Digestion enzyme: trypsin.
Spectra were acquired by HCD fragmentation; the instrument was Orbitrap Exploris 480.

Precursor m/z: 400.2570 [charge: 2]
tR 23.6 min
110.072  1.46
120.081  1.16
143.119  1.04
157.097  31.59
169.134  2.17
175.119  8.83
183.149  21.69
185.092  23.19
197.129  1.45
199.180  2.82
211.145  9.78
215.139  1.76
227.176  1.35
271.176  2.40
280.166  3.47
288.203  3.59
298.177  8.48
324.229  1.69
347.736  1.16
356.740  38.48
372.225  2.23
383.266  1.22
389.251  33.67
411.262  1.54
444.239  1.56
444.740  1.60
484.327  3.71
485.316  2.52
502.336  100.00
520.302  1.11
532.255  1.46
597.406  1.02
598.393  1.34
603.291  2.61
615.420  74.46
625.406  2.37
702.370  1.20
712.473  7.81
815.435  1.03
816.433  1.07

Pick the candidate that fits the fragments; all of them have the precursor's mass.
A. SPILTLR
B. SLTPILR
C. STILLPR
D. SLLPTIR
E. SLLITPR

SPILTLR (A).

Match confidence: confident, 99%
Peak assignments: 175.12 -> y1, 288.20 -> y2, 389.25 -> y3, 502.34 -> y4, 615.42 -> y5, 712.47 -> y6, 356.74 -> y6++, 185.09 -> b2, 298.18 -> b3, 411.26 -> b4, 271.18 -> y2-NH3, 372.23 -> y3-NH3, 484.33 -> y4-H2O, 597.41 -> y5-H2O, 598.39 -> y5-NH3, 347.74 -> y6-H2O++, 280.17 -> b3-H2O, 157.10 -> a2, 383.27 -> a4, 183.15 -> internal PI-CO, 197.13 -> internal LT-H2O, 199.18 -> internal IL-CO, 211.15 -> internal PI, 215.14 -> internal LT, 227.18 -> internal IL, 324.23 -> internal PIL